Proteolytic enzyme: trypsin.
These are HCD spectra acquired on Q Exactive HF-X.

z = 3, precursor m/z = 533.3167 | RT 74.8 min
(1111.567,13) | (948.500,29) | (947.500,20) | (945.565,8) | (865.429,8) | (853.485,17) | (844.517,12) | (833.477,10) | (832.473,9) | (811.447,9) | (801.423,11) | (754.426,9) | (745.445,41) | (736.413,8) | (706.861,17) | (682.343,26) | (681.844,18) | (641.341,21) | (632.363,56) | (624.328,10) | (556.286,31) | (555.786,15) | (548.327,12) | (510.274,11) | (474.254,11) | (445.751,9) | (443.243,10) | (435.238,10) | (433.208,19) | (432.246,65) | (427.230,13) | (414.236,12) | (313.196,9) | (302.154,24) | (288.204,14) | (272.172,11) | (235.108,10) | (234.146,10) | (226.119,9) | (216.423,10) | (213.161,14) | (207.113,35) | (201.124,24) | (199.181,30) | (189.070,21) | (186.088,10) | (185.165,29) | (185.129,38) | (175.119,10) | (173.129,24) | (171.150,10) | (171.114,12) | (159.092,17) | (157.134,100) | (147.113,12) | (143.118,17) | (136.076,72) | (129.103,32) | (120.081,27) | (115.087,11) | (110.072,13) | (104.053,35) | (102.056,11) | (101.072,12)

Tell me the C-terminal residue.
K (lysine).

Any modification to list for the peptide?
No, nothing to report.

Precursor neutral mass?
First m/z − 1.00728, then × 3: 1596.928 Da.

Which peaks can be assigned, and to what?
101.072 [Imm-Q] | 129.103 [y1-H2O] | 147.113 [y1] | 159.092 [Imm-W] | 234.146 [y2] | 414.236 [y4-H2O] | 432.246 [y4] | 443.243 [b3] | 632.363 [y6] | 736.413 [b6-H2O] | 745.445 [y7] | 754.426 [b6] | 844.517 [y8] | 945.565 [y9]

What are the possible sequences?
WKQPLTVIVTPTSK [very strong]